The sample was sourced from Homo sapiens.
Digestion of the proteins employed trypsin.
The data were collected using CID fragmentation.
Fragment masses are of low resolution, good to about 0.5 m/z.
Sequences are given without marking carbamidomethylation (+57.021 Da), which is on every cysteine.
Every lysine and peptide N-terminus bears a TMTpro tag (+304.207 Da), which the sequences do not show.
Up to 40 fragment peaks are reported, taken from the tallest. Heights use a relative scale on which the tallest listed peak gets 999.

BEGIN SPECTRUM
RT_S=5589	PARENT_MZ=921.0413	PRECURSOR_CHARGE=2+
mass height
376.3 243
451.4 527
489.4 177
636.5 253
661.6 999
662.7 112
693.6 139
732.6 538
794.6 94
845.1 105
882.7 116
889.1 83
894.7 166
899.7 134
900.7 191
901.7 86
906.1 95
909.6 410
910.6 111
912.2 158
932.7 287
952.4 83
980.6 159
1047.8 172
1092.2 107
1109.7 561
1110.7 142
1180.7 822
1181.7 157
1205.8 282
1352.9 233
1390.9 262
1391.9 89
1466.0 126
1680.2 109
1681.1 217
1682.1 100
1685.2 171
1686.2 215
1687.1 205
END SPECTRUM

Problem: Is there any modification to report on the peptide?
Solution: No, there is none to report.

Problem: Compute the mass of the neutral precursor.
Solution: Mass (neutral) 1840.068 Da, computed as (m/z − 1.00728) × 2.

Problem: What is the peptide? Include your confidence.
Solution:
* ALFGTDAEAPIK, confident

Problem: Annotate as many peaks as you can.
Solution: 376.3 = b1, 451.4 = y1, 489.4 = b2, 636.5 = b3, 661.6 = y3, 662.7 = y3 13C, 693.6 = b4, 732.6 = y4, 794.6 = b5, 909.6 = b6, 910.6 = b6 13C, 912.2 = precursor-18(2+), 932.7 = y6, 980.6 = b7, 1047.8 = y7, 1109.7 = b8, 1110.7 = b8 13C, 1180.7 = b9, 1181.7 = b9 13C, 1205.8 = y9, 1352.9 = y10, 1390.9 = b11, 1391.9 = b11 13C, 1466.0 = y11

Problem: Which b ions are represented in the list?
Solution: b1, b2, b3, b4, b5, b6, b7, b8, b9 and b11.

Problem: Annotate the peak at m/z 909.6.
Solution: m/z 909.6, ion b6, the first 6 residues (ALFGTD), charge 1+.

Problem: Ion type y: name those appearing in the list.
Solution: y1, y3, y4, y6, y7, y9, y10 and y11.